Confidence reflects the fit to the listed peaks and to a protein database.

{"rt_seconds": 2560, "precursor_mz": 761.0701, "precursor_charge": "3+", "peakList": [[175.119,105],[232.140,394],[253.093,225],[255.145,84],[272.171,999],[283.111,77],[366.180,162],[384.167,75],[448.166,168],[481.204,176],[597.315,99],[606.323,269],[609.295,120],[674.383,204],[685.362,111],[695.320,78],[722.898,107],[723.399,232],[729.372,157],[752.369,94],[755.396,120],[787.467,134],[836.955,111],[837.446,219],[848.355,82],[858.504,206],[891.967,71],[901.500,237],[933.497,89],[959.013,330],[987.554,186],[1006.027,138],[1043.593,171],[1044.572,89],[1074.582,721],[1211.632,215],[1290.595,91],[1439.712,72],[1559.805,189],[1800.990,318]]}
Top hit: LDHDKLDSSARPVLGLYEPR (90%)
Elemental formula: C100H161N29O32 | Monoisotopic mass: 2280.1862 Da | Precursor error: +1.0 ppm | Intensity explained: 34% | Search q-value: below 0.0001
Fragment annotation: y1 = 175.119 | y2-NH3 = 255.145 | y2 = 272.171 | b3 = 366.180 | b4 = 481.204 | b5 = 609.295 | y13^2+ = 722.898 | p-NH3^3+ = 755.396 | y15^2+ = 836.955 | y9 = 1043.593 | y14 = 1559.805 | y16 = 1800.990
Another precursor seems to contribute: M(ox)YHSEAITLLDGR/2 at m/z 761.37, with y2 = 232.140 | b3 = 448.166 | y6 = 674.383 | y7 = 787.467 | b7 = 848.355 | y8 = 858.504 | y10 = 1074.582 | y11 = 1211.632 | b11 = 1290.595

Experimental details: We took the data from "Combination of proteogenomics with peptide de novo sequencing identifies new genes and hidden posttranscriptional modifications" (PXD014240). Taxonomy: Sordaria macrospora. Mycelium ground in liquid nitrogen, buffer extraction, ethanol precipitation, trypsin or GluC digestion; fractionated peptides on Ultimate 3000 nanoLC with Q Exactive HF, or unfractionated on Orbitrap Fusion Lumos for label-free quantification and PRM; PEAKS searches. The sample: strain: R19027 (wild type); genotype: wild type; genome: PRJNA391581; material: mycelium; time: 7 days; medium: BMM liquid medium; method: trypsin digestion, pH 8. Protease: trypsin.